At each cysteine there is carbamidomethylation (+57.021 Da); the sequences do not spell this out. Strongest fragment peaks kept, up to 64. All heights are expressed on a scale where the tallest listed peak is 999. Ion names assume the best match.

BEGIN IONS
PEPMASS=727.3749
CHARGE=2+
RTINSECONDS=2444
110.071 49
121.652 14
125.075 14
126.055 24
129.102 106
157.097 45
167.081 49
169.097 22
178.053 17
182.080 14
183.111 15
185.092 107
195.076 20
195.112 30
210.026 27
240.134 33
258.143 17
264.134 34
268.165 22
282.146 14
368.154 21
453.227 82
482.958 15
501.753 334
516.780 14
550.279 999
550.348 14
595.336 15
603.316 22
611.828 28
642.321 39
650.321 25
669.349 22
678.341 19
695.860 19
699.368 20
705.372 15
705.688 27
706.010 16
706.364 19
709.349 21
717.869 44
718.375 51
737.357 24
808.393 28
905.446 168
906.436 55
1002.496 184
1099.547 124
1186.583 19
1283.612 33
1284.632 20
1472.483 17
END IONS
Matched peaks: 157.097 -> int. PS-CO; 167.081 -> int. PS-H2O; 169.097 -> int. PA; 182.080 -> y1; 185.092 -> int. PS; 195.112 -> int. PP; 264.134 -> int. PSP-H2O; 268.165 -> b3; 282.146 -> int. PSP; 453.227 -> y8^2+; 501.753 -> y9^2+; 550.279 -> y10^2+; 642.321 -> y12^2+; 650.321 -> y5; 718.375 -> parent-H2O^2+; 737.357 -> y6; 808.393 -> y7; 905.446 -> y8; 1002.496 -> y9; 1099.547 -> y10; 1186.583 -> y11
Top hit: AVPSPPPASPRSQY 0.99
Error: -0.6 ppm; Explained intensity: 75%; Bond coverage: 9 of 13; Specificity: one end was not made by the enzyme; Residues the ladder does not order: A1-V2, P10-Q13

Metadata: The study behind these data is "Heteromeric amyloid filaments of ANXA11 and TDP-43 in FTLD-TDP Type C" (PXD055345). The sample comes from Homo sapiens. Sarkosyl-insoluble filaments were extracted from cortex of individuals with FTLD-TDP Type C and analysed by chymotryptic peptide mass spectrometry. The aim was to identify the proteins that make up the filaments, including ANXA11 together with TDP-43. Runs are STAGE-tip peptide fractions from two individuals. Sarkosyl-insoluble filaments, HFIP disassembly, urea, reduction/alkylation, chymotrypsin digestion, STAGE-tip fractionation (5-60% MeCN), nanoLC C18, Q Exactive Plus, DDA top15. Sample details: material: prefrontal cortex, sarkosyl-insoluble filament extract; clinical group: FTLD-TDP type C; extract: sarkosyl-insoluble, chymotrypsin digest; fraction: 4. Digested with chymotrypsin. Run on Q Exactive Plus, fragmented with HCD.